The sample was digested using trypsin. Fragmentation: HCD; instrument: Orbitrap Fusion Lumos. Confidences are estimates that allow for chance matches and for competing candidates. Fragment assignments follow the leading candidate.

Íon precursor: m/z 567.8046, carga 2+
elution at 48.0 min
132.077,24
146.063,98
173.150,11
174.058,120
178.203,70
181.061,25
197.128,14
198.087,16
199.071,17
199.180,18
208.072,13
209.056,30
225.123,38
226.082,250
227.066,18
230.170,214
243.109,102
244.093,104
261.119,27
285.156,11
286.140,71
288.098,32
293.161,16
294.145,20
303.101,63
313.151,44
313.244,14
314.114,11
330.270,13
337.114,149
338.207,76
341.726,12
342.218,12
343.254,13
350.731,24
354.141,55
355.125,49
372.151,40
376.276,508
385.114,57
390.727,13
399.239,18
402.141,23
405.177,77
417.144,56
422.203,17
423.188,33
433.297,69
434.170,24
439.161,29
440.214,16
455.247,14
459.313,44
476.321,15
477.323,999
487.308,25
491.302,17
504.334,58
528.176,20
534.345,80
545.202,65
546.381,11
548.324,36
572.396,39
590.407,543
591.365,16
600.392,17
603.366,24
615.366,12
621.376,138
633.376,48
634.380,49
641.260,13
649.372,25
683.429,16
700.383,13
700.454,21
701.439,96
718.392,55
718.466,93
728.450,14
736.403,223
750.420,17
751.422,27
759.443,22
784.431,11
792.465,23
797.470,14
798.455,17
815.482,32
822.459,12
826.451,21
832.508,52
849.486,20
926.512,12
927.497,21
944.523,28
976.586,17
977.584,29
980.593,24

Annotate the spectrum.
y2 at 477.323, y3 at 590.407, y1 at 376.276, EN-H2O internal at 226.082, cleaved tag at 230.170, b1 at 174.058, EN internal at 244.093, NQ internal at 243.109, a1 at 146.063, y4-NH3 at 701.439, y4 at 718.466, b4 at 545.202, b2 at 303.101, b3 at 417.144, ENQ-H2O internal at 354.141, y5 at 832.508, y2-H2O at 459.313, ENQ internal at 372.151, y3-H2O at 572.396, y5-NH3 at 815.482, y6-NH3 at 944.523, y4-H2O++ at 350.731, y4-H2O at 700.454, b4-NH3 at 528.176, b5-NH3 at 641.260

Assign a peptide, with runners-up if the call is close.
(+42.01)-MENQLTK(+229.16) (confidence 99%)

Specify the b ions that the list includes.
b1, b2, b3 and b4.

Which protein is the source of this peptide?
Peroxisomal carnitine O-octanoyltransferase (Crot, Q9DC50), residues 1 to 7.